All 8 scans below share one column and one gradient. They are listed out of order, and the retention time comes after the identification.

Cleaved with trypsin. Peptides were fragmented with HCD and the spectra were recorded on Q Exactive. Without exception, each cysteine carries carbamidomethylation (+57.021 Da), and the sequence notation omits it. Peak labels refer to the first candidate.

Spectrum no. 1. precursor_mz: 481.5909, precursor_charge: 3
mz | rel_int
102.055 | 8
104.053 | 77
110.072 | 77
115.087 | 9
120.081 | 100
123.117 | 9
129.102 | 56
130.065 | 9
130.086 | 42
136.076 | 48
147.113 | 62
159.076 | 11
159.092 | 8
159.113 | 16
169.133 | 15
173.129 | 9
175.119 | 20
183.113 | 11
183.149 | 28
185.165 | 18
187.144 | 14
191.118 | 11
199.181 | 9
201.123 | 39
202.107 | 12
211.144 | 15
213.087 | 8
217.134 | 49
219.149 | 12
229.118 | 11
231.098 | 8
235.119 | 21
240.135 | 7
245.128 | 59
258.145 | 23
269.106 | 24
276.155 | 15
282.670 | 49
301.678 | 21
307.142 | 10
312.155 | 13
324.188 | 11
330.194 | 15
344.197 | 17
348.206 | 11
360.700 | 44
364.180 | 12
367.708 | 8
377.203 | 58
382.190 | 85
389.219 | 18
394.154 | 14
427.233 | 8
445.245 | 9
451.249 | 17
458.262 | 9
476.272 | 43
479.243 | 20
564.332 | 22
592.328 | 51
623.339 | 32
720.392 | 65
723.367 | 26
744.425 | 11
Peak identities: imm F at 120.081, b3 at 382.190, imm H at 110.072, imm M at 104.053, y6 at 720.392, y1 at 147.113, b2 at 245.128, y3 at 377.203, y1-H2O at 129.102, b5 at 592.328, a2 at 217.134, y6²⁺ at 360.700, y4 at 476.272, y1-NH3 at 130.086, internal-VT at 201.123, y5 at 623.339, internal-PI-CO at 183.149, b6 at 723.367, internal-MH at 269.106, y2-H2O at 258.145, a5 at 564.332, internal-HP at 235.119, b4 at 479.243, internal-PFV at 344.197, a4 at 451.249, internal-PI at 211.144, y2 at 276.155, b3-H2O at 364.180, internal-VT-H2O at 183.113, internal-VT-CO at 173.129, y4-H2O at 458.262, internal-PFVT at 445.245, internal-TE at 231.098, internal-TE-H2O at 213.087, imm E at 102.055
Ranking:
  LMHPIMPFVTEK (secure)
tR = 25.0 min

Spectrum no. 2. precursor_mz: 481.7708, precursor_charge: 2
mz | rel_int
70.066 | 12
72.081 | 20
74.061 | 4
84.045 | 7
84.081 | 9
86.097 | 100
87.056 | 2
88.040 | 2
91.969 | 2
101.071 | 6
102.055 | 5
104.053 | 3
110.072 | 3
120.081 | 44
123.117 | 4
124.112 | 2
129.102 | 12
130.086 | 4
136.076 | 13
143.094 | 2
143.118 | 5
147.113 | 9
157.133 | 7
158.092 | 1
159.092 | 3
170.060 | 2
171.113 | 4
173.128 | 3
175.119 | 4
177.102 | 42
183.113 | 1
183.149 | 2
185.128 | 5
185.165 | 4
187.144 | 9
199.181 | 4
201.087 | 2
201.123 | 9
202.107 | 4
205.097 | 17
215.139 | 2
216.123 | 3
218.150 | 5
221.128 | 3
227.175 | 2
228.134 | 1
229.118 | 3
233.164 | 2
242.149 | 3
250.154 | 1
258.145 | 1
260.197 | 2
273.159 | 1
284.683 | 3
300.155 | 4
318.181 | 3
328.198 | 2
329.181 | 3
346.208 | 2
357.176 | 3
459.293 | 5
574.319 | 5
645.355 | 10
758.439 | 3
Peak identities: imm L/I at 86.097, imm F at 120.081, a2 at 177.102, b2 at 205.097, y1-H2O at 129.102, y6 at 645.355, y2-NH3 at 201.123, imm K-NH3 at 84.081, y1 at 147.113, imm Q-NH3 at 84.045, internal-LA-CO at 157.133, imm Q at 101.071, internal-LA at 185.128, y2 at 218.150, y5 at 574.319, y4 at 459.293, internal-LAD at 300.155, y1-NH3 at 130.086, internal-LQ at 242.149, internal-DL at 229.118, y7 at 758.439, y3-NH3 at 329.181, b3 at 318.181, internal-DLQ at 357.176, y3 at 346.208, imm D at 88.040, y3-H2O at 328.198
Ranking:
  GFLADLQAK (secure)
tR = 23.8 min

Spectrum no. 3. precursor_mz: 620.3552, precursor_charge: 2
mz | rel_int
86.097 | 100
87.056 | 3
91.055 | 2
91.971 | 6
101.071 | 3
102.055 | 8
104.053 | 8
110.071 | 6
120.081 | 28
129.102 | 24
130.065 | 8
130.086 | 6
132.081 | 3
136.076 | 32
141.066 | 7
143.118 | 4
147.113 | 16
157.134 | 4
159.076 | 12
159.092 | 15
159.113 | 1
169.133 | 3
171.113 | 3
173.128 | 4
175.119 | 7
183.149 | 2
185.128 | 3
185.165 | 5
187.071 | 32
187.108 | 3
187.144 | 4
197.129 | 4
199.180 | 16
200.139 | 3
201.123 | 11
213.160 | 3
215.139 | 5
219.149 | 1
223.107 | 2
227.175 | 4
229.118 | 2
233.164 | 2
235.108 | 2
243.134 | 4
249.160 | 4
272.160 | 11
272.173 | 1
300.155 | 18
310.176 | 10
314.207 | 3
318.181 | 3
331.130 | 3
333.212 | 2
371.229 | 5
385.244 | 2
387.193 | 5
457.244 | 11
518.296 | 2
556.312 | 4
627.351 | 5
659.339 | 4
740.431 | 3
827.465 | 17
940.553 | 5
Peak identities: imm L/I at 86.097, b2 at 187.071, imm Y at 136.076, imm F at 120.081, y1-H2O at 129.102, b3 at 300.155, y7 at 827.465, y1 at 147.113, internal-LI-CO at 199.180, a2 at 159.076, y3 at 457.244, a3 at 272.160, internal-IS at 201.123, y2 at 310.176, imm E at 102.055, y1-NH3 at 130.086, internal-SLAV at 371.229, y8 at 940.553, internal-EL-CO at 215.139, y5 at 627.351, internal-AV-CO at 143.118, y4 at 556.312, internal-LI at 227.175, internal-IS-CO at 173.128, internal-LA-CO at 157.134, internal-EL at 243.134, internal-AVF at 318.181, y6 at 740.431, internal-LA at 185.128, internal-AV at 171.113, internal-LIS at 314.207, internal-ISLA at 385.244
Ranking:
  GELISLAVFYK (secure)
tR = 42.2 min

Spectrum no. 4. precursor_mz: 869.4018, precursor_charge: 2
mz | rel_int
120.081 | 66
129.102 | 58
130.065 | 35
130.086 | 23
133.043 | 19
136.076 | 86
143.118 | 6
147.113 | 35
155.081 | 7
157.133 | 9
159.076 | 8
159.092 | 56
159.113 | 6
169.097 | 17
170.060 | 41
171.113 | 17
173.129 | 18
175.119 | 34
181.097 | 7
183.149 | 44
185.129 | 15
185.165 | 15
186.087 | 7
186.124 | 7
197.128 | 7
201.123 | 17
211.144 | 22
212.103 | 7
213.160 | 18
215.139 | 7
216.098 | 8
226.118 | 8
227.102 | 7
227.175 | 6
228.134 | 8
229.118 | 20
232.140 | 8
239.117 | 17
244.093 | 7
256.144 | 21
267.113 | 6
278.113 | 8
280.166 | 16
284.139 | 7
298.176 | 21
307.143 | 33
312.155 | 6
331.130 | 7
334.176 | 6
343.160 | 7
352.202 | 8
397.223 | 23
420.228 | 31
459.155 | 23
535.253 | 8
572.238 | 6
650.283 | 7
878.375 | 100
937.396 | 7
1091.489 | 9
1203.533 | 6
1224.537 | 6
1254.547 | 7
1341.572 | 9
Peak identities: y7 at 878.375, imm Y at 136.076, y1-H2O at 129.102, imm W at 159.092, y1 at 147.113, y2 at 307.143, y3 at 420.228, y1-NH3 at 130.086, internal-PMDD at 459.155, b3 at 397.223, a2 at 256.144, internal-PLS at 298.176, imm C(cam) at 133.043, internal-PLS-H2O at 280.166, y9 at 1091.489, y11 at 1341.572, y4 at 535.253, b2 at 284.139, y10 at 1254.547, y5 at 650.283, internal-PMDDL at 572.238
Ranking:
  WPLSYNVPMDDLCK (secure)
tR = 39.7 min

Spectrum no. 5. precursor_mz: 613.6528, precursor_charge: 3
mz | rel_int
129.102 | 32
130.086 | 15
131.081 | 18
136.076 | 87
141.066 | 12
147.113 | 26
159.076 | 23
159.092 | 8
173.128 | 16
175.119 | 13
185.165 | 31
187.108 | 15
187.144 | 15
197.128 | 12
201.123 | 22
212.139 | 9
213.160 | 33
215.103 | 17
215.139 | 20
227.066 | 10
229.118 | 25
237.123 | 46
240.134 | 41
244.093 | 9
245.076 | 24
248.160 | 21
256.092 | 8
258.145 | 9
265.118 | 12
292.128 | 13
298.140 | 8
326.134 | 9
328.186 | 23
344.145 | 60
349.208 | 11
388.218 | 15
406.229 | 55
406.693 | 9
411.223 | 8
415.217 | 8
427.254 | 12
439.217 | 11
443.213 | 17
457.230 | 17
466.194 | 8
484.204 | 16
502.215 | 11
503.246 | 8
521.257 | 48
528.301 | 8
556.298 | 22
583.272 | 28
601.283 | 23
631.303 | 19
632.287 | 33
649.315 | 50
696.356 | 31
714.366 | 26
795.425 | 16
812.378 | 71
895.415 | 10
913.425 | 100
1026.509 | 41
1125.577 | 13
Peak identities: y8 at 913.425, imm Y at 136.076, y7 at 812.378, internal-VED at 344.145, y4 at 406.229, y6 at 649.315, y5 at 521.257, internal-TY-CO at 237.123, y9 at 1026.509, b3-H2O at 240.134, internal-VL at 213.160, y6-NH3 at 632.287, y1-H2O at 129.102, internal-VL-CO at 185.165, b7-H2O at 696.356, b6-H2O at 583.272, b7 at 714.366, y1 at 147.113, internal-VE at 229.118, internal-ED at 245.076, internal-DVL at 328.186, b2 at 159.076, b6 at 601.283, internal-TV at 201.123, y2 at 248.160, internal-IT at 215.139, y6-H2O at 631.303, a2 at 131.081, internal-EDVL at 457.230, internal-DV at 215.103, internal-VEDV at 443.213, b5-H2O at 484.204, b8-H2O at 795.425, internal-TV-CO at 173.128, y4-H2O at 388.218, internal-DV-CO at 187.108, y1-NH3 at 130.086, internal-IT-CO at 187.144, internal-YQ at 292.128, y10 at 1125.577, b2-H2O at 141.066, internal-IT-H2O at 197.128, internal-TY at 265.118, internal-DVLV at 427.254, b5 at 502.215, y3 at 349.208, y8-H2O at 895.415, internal-ED-H2O at 227.066, internal-QD at 244.093, internal-VED-H2O at 326.134, y7²⁺ at 406.693, b3 at 258.145, y5-H2O at 503.246
Ranking:
  GTVEDVLVITYQDGTTK (secure)
tR = 36.5 min

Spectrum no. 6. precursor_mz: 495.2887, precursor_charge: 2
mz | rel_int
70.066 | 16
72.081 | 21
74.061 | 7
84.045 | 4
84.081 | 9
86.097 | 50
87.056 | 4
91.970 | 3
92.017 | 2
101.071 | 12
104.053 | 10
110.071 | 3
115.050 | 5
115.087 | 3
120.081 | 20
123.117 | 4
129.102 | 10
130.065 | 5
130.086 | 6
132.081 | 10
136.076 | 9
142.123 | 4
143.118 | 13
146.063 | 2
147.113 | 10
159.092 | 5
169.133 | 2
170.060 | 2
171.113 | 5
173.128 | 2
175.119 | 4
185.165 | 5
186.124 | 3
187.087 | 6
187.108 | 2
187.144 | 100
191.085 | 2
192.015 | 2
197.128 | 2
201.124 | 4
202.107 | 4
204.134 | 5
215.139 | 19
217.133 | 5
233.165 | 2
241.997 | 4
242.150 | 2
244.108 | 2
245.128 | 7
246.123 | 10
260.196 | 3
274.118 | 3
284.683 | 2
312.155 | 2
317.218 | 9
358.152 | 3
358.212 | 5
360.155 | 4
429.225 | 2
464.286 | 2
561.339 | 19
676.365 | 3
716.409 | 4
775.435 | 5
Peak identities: a2 at 187.144, imm L/I at 86.097, imm V at 72.081, imm F at 120.081, y5 at 561.339, b2 at 215.139, imm P at 70.066, internal-IG-CO at 143.118, y1-H2O at 129.102, y1 at 147.113, y3 at 317.218, imm K-NH3 at 84.081, internal-PF at 245.128, a1 at 74.061, y1-NH3 at 130.086, internal-IG at 171.113, y2 at 204.134, y7 at 775.435, internal-PF-CO at 217.133, internal-PFI at 358.212, internal-DPF at 360.155, y2-H2O at 186.124, y6 at 676.365, b2-H2O at 197.128, y4 at 464.286, internal-VDP at 312.155, y2-NH3 at 187.108
Ranking:
  TIVDPFIGK (secure)
tR = 28.6 min

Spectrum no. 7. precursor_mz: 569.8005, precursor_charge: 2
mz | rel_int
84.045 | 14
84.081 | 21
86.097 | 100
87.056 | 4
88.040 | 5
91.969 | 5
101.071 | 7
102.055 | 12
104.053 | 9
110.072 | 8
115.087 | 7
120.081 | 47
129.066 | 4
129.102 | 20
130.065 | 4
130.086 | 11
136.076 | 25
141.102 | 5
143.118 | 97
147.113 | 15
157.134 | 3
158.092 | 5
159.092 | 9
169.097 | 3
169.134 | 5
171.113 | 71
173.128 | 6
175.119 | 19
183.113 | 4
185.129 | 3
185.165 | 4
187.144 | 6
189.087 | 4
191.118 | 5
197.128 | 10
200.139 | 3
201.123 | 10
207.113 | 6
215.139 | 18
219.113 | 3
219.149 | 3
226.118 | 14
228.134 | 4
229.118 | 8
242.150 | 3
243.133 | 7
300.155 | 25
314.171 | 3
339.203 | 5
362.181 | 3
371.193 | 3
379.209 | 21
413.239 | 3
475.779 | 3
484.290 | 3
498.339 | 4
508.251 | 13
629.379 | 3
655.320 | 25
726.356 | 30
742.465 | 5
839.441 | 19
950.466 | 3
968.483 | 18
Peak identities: imm L/I at 86.097, a2 at 143.118, b2 at 171.113, imm F at 120.081, y6 at 726.356, y5 at 655.320, b3 at 300.155, y3 at 379.209, y1 at 175.119, y7 at 839.441, y8 at 968.483, internal-EL-CO at 215.139, imm E-H2O at 84.045, y4 at 508.251, imm E at 102.055, internal-VE-CO at 201.123, internal-VE at 229.118, internal-EL at 243.133, y1-NH3 at 158.092, internal-AF-CO at 191.118, internal-LA-CO at 157.134, b4 at 413.239, internal-AF at 219.113, internal-LA at 185.129, internal-ELA at 314.171, y3-NH3 at 362.181, y8-H2O at 950.466
Ranking:
  AVELAFEGFR (secure)
tR = 31.1 min

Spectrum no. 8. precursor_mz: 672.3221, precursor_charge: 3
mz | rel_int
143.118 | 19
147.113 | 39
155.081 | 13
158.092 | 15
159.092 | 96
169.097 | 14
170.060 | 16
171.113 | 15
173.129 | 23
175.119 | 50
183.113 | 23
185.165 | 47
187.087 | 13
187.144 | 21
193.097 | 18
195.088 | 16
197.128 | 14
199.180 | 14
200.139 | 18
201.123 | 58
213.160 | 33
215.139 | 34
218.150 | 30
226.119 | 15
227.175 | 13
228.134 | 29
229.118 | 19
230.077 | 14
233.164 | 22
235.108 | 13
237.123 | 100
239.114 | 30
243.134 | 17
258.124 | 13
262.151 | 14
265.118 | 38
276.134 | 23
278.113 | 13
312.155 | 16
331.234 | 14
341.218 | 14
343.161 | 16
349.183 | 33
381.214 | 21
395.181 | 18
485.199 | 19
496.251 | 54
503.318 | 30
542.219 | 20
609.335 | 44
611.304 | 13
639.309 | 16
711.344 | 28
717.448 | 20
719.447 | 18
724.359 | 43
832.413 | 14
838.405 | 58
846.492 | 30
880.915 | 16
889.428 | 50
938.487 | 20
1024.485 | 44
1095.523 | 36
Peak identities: a2 at 237.123, imm W at 159.092, y7 at 838.405, y4 at 496.251, y1 at 175.119, y8 at 1024.485, y5 at 609.335, y6 at 724.359, b2 at 265.118, y9 at 1095.523, y3 at 349.183, internal-NDL at 343.161, y1-NH3 at 158.092, y2 at 262.151
Ranking:
  TYAANNATLAWNDLFSSR (probable)
Likely interfering peptide: IVSTLGPASNDIETITALAK/3 at m/z 672.04, with y1 at 147.113, b2 at 213.160, y2 at 218.150, y3 at 331.234, y5 at 503.318, y7 at 717.448, y8 at 846.492
tR = 43.0 min